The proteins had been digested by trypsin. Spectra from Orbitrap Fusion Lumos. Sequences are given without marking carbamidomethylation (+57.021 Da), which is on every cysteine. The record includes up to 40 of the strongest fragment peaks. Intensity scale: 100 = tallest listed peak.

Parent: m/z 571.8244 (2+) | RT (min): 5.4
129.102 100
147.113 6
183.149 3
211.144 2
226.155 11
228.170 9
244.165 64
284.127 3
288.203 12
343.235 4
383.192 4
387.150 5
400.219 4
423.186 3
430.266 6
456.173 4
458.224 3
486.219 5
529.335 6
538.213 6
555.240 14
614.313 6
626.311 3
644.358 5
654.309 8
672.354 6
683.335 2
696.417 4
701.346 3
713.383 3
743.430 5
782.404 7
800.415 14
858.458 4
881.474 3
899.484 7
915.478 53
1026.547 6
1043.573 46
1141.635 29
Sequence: VKGDVDVSVPK, probability 0.99
Calculated mass: 1141.6343 Da; Error: -0.0 ppm; Explained intensity: 78%; Bonds covered: 10 of 10; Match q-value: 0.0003; Neutral mass: 1141.634 Da; Order not fixed by the main ion series: none
Assignments: 129.102 = y1-H2O | 147.113 = y1 | 211.144 = b2-NH3 | 226.155 = y2-H2O | 228.170 = b2 | 244.165 = y2 | 343.235 = y3 | 383.192 = b4-NH3 | 387.150 = internal-GDVD | 400.219 = b4 | 430.266 = y4 | 529.335 = y5 | 614.313 = b6 | 644.358 = y6 | 713.383 = b7 | 743.430 = y7 | 782.404 = b8-H2O | 800.415 = b8 | 858.458 = y8 | 881.474 = b9-H2O | 899.484 = b9 | 915.478 = y9 | 1026.547 = y10-NH3 | 1043.573 = y10